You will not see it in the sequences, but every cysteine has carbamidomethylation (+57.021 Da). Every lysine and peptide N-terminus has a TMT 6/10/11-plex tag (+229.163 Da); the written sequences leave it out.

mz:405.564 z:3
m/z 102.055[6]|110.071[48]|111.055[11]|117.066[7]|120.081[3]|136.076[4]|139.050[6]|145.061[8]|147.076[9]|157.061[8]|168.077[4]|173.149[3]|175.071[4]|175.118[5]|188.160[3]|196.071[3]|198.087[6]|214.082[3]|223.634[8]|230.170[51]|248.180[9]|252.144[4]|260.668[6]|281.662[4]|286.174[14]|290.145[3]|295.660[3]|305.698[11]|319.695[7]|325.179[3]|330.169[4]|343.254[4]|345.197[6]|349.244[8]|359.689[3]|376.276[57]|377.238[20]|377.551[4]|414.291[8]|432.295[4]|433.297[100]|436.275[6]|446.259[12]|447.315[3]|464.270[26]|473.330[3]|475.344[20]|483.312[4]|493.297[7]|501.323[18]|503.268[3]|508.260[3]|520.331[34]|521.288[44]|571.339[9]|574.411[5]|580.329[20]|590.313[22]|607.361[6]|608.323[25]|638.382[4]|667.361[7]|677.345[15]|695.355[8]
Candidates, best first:
1. FSGSSSGK (near certain)
Bonds covered: 7 of 7
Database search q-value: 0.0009
Measured neutral mass: 1213.670 Da
Residues the ladder does not order: none
Annotation:
mz,ion
117.066,int(SG-CO)
120.081,F immonium
145.061,int(SG)
147.076,int(SS-CO)
157.061,int(SS-H2O)
175.071,int(SS)
230.170,cleaved tag
260.668,y3^2
349.244,a1
376.276,y1
377.238,b1
433.297,y2
436.275,a2
446.259,b2-H2O
464.270,b2
493.297,a3
520.331,y3
521.288,b3
580.329,a4
590.313,b4-H2O
607.361,y4
608.323,b4
667.361,a5
677.345,b5-H2O
695.355,b5

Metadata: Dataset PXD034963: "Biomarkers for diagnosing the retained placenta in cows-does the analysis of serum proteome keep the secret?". This one is from Bos taurus. The study asked whether the serum proteome of dairy cows reveals biomarkers of retained placenta. Serum collected 12-24 h after calving from 9 cows with retained placenta and 6 with physiologic puerperium was compared by TMT-labelled LC-MS/MS, with each run holding five samples plus a pooled internal standard. The sample: material: serum; time: 12-24 h after calving; mixed groups: retained placenta and physiologic puerperium samples plus pooled internal standard. The digesting enzyme was trypsin. MS instrument: Q Exactive.